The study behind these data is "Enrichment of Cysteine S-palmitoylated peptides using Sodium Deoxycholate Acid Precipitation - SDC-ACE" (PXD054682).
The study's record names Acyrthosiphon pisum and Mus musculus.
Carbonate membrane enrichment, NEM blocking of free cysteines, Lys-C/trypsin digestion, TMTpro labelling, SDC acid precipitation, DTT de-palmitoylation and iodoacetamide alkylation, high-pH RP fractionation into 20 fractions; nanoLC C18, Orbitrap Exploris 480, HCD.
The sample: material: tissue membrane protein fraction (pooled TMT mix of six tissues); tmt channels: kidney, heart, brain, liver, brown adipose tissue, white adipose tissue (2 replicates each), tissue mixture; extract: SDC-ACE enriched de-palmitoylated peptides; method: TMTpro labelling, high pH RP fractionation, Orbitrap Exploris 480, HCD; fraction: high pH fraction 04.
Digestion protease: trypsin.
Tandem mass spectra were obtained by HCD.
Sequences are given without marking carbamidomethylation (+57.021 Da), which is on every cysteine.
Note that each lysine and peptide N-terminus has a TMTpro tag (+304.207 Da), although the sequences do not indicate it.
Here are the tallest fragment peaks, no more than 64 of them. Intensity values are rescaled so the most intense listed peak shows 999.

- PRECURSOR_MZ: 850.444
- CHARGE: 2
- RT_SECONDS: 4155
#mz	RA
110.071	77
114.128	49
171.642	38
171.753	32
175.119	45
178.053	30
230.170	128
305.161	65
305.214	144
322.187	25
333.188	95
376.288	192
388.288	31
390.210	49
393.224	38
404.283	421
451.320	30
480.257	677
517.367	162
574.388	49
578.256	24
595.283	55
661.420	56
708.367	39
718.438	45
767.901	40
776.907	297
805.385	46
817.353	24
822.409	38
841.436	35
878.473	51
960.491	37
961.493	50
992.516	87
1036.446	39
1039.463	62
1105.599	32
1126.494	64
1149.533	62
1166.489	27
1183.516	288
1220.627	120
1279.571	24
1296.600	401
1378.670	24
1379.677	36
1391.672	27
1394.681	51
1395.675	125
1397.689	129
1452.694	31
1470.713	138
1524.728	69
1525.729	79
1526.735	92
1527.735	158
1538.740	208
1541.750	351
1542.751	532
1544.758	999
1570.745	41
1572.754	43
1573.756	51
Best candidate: VIGSGCNLDSARF, 99%
Formula: C66[13C]7H119N19[15N]2O23S
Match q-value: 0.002
Observed mass: 1698.873 Da
Order not shown by the fragments: none
Ions assigned:
305.16 y(2)-NH3+
305.21 intact tag
322.19 y(2)+
376.29 a(1)+
393.22 y(3)+
404.28 b(1)+
480.26 y(4)+
517.37 b(2)+
574.39 b(3)+
578.26 y(5)-NH3+
595.28 y(5)+
661.42 b(4)+
708.37 y(6)+
718.44 b(5)+
767.90 b(12)++
805.39 y(7)-NH3+
822.41 y(7)+
841.44 p-H2O++
878.47 b(6)+
992.52 b(7)+
1039.46 y(9)+
1105.60 b(8)+
1126.49 y(10)+
1166.49 y(11)-NH3+
1183.52 y(11)+
1220.63 b(9)+
1279.57 y(12)-NH3+
1296.60 y(12)+